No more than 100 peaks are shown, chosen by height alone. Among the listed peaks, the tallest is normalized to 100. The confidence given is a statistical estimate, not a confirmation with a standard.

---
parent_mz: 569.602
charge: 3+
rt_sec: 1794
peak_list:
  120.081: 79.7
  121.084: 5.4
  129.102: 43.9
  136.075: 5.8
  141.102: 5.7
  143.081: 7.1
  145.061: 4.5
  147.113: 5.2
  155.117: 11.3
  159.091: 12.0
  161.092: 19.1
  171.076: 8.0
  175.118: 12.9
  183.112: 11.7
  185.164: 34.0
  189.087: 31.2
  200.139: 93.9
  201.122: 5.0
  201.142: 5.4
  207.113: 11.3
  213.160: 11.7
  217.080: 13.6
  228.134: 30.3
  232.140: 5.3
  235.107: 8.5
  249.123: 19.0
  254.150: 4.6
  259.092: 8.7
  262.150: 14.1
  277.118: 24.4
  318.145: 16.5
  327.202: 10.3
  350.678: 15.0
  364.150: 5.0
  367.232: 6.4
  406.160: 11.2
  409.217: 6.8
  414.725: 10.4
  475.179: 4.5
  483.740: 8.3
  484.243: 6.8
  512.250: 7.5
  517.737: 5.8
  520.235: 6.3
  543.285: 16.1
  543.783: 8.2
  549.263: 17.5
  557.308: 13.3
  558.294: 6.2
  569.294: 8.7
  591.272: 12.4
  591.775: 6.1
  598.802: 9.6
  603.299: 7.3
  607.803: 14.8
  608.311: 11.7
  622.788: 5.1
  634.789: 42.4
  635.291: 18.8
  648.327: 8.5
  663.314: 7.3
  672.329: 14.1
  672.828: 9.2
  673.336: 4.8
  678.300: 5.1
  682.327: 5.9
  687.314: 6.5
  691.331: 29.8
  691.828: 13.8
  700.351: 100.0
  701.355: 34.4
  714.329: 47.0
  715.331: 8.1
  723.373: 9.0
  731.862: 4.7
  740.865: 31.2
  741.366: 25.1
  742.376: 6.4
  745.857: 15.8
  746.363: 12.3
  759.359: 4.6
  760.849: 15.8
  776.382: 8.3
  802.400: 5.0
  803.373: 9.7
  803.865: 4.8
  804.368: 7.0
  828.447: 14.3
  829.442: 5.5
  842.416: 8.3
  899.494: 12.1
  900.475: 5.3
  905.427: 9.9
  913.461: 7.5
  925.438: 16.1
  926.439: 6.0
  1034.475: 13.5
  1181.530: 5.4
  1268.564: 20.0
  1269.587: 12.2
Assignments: 120.081 immonium F | 121.084 immonium F isotope | 159.091 immonium W | 175.118 y1 | 189.087 a2 | 217.080 b2 | 262.150 y2 | 350.678 y6^2 | 364.150 b3 | 406.160 int FEE | 409.217 y3 | 414.725 y7^2 | 475.179 b4-H2O | 543.285 y9^2 | 543.783 y9^2 isotope | 598.802 y10-H2O^2 | 603.299 y5 | 607.803 y10^2 | 663.314 y11-H2O^2 | 672.329 y11^2 | 672.828 y11^2 isotope | 682.327 y6-H2O | 700.351 y6 | 701.355 y6 isotope | 714.329 b12-H2O^2 | 745.857 y12^2 | 746.363 y12^2 isotope | 803.373 y13^2 | 828.447 y7 | 899.494 y8
Peptide: TS[Formyl]FEEWAKPGHFSR (fairly high)
Explained intensity: 38%
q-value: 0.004
Measured neutral mass: 1705.784 Da
Residues the ladder does not order: G10-H11

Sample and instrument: The sample material stems from Arabidopsis thaliana. Conditions of this sample: strain: Col-0; genotype: wild type; material: thylakoid stroma lamellae fraction. Proteins were subjected to digestion with trypsin. Note that the data were acquired on Q Exactive with HCD fragmentation.